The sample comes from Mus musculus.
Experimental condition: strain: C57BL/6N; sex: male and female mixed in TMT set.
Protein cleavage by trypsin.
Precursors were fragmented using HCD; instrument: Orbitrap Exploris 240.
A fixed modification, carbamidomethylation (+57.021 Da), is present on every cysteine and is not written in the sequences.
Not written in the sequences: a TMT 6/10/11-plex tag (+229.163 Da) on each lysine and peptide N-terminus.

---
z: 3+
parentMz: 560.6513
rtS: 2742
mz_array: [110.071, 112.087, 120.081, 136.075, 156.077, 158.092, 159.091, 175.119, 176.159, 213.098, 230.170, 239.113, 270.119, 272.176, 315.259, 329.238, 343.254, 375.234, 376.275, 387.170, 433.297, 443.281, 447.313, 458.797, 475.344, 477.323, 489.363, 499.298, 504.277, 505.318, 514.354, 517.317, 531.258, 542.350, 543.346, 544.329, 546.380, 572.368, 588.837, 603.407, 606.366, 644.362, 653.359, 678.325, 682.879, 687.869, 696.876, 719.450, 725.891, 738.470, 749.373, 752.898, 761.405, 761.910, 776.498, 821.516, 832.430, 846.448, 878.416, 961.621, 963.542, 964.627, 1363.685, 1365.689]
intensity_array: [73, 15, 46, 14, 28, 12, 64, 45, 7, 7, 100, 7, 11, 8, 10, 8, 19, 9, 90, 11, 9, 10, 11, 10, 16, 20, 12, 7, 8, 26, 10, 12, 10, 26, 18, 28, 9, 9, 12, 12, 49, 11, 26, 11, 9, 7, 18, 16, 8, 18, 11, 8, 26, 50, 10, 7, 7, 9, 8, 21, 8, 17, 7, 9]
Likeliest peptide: SLKEMEESIR (prob. 90%)
Precursor error: -0.5 ppm
Cleavages seen: 5 of 9
Protein: Glucosidase 2 subunit beta (Prkcsh, O08795)
Species: Mus musculus
Identified fragments:
  175.119 y1 +R
  375.234 y3 +SI
  504.277 y4 +E
  458.797 b4^2
  588.837 b6^2 +ME
  653.359 b7^2 +E
  696.876 b8^2 +S
  158.092 y1-17
  687.869 b8-18^2
  112.087 Imm-R-17
  230.170 whole tag